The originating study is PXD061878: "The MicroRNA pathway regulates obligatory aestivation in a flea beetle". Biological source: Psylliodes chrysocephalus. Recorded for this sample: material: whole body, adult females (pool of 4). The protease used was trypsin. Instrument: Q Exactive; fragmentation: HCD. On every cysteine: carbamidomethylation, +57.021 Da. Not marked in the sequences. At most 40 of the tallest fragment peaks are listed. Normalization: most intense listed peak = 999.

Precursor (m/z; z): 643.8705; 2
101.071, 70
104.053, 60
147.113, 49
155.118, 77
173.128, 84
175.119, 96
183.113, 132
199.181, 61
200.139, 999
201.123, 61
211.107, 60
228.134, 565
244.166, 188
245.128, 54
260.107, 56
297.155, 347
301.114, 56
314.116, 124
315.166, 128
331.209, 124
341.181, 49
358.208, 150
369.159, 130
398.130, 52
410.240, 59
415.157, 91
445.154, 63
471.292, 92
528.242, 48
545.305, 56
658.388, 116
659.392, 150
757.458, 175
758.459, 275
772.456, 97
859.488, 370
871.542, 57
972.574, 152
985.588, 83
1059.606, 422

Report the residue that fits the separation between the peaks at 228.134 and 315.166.
The match is serine (S): gap 87.032, residue mass 87.032.

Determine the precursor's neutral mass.
Mass (neutral) 1285.726 Da, computed as (m/z − 1.00728) × 2.

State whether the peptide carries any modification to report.
The answer is no.

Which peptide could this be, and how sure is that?
* NLSISSTILNPK 0.99

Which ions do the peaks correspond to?
y1 at 147.113 | int(LS-CO) at 173.128 | int(LS-H2O) at 183.113 | a2 at 200.139 | int(LS) at 201.123 | b2-NH3 at 211.107 | b2 at 228.134 | y2 at 244.166 | b3-H2O at 297.155 | b3 at 315.166 | y3-NH3 at 341.181 | y3 at 358.208 | b4-H2O at 410.240 | y4 at 471.292 | y7 at 772.456 | y8 at 859.488 | y9 at 972.574 | y10 at 1059.606

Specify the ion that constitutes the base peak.
It is a2 at m/z 200.139: the first 2 residues (NL), charge 1+, minus CO.

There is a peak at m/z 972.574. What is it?
m/z 972.574 = y9; the last 9 residues (ISSTILNPK), charge 1+.

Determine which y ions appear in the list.
y1, y2, y3, y4, y7, y8, y9 and y10.

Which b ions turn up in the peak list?
b2 and b3.